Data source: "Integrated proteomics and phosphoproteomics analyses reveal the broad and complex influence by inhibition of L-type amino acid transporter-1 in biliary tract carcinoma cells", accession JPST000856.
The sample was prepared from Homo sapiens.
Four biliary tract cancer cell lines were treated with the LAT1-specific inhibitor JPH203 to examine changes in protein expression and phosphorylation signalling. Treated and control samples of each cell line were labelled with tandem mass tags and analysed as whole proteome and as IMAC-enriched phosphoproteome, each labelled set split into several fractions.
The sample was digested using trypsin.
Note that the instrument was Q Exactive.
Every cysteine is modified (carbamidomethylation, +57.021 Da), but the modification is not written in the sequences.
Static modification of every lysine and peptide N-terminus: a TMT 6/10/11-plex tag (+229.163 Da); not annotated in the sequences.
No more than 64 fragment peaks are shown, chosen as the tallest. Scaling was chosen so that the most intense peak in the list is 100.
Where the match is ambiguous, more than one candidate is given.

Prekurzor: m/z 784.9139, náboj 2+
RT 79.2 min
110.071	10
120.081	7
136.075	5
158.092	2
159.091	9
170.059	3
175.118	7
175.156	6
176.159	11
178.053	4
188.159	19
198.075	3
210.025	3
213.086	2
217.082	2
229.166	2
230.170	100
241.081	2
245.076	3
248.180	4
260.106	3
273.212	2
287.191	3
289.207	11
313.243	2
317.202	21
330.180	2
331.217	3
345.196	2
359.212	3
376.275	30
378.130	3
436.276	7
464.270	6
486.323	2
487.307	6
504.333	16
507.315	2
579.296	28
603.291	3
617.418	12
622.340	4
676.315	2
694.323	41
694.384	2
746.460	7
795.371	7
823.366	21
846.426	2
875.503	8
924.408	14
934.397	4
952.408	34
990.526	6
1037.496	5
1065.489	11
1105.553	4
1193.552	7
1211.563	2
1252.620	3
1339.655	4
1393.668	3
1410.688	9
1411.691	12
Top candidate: SFDDEEIQK 99%
Molecular formula: C63[13C]8H111N13[15N]2O24; Calculated mass: 1567.8135 Da; Explained intensity: 73%; Cleavages seen: 8 of 8; From protein: A-kinase anchor protein 8 (AKAP8, O43823); Residues: 399-407; Observed mass: 1567.813 Da
Identified fragments:
whole tag	230.17
b4	694.32
b6	952.41
y1	376.28
b3	579.30
b5	823.37
b1	317.20
y2	504.33
a6	924.41
y3	617.42
b7	1065.49
a1	289.21
y5	875.50
a5	795.37
b8	1193.55
imm(F)	120.08
y4	746.46
a2	436.28
b2	464.27
y6	990.53
y2-NH3	487.31
a7	1037.50
y7	1105.55
b6-H2O	934.40
int FDD	378.13
int DE	245.08
y8	1252.62
b4-H2O	676.32
y2-H2O	486.32
int DE-CO	217.08